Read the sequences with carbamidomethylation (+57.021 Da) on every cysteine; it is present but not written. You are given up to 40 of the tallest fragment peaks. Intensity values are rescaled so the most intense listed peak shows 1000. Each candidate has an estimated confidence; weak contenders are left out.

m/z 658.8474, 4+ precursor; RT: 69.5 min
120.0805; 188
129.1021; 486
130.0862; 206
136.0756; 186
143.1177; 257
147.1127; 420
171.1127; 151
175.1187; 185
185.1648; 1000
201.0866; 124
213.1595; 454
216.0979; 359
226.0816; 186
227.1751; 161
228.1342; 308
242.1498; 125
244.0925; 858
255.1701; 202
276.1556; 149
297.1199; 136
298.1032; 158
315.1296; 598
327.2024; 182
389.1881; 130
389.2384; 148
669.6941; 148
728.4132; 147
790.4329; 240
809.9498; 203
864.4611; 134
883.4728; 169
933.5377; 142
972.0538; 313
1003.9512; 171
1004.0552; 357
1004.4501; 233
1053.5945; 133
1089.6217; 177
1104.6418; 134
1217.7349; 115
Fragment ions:
147.1127 → y1 +K
276.1556 → y2 +E
389.2384 → y3 +L
213.1595 → b2 +VL
327.2024 → b3 +N
129.1021 → y1-H2O
130.0862 → y1-NH3
185.1648 → a2
228.1342 → int AVG
242.1498 → int GAL
297.1199 → int NEA-H2O
315.1296 → int NEA
389.1881 → int GALM[+15.9949]
136.0756 → imm(Y)
Proposed peptide: VLNEAVGALM[+15.9949]YHTITLTREDLEK
Conf.: low

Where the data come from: This sample is of Homo sapiens origin. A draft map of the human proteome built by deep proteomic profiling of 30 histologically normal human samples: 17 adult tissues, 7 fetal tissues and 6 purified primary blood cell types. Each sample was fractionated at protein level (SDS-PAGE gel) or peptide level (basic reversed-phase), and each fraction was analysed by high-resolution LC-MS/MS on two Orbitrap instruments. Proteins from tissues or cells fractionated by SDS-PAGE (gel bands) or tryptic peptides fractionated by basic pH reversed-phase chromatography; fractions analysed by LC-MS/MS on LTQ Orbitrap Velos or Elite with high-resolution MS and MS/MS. Sample conditions: clinical group: histologically normal; time: adult; material: frontal cortex; extract: basic reversed-phase peptide fractionation; method: basic reversed-phase fractionation, LTQ Orbitrap Elite; fraction: 20. Digestion enzyme: trypsin. Tandem mass spectra were obtained by HCD.